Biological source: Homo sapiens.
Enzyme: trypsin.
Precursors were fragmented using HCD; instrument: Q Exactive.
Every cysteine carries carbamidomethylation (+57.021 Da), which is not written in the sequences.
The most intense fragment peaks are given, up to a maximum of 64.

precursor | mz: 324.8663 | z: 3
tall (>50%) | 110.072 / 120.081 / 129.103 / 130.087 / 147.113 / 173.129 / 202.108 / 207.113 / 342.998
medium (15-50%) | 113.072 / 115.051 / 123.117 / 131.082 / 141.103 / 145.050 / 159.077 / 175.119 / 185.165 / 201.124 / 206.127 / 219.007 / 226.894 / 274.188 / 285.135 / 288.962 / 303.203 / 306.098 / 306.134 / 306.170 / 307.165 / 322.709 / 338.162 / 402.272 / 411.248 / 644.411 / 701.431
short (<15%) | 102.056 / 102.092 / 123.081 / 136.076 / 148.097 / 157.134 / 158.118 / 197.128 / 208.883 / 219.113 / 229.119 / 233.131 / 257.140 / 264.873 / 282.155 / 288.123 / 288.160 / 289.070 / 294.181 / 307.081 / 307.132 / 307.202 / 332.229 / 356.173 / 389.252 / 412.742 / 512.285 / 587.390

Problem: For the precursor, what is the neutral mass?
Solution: Taking the proton mass 1.00728 off the m/z and then multiplying by 3 gives 971.577 Da.

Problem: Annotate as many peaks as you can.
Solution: 147.113 is y1 | 303.203 is y3 | 402.272 is y4 | 644.411 is y5 | 322.709 is y5++ | 701.431 is y6 | 159.077 is b2 | 129.103 is y1-H2O | 130.087 is y1-NH3 | 131.082 is a2

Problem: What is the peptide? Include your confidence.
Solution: ASLGK(gg)VGVK [near certain]

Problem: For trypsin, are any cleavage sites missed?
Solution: None.

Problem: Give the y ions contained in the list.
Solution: y1, y3, y4, y5 and y6.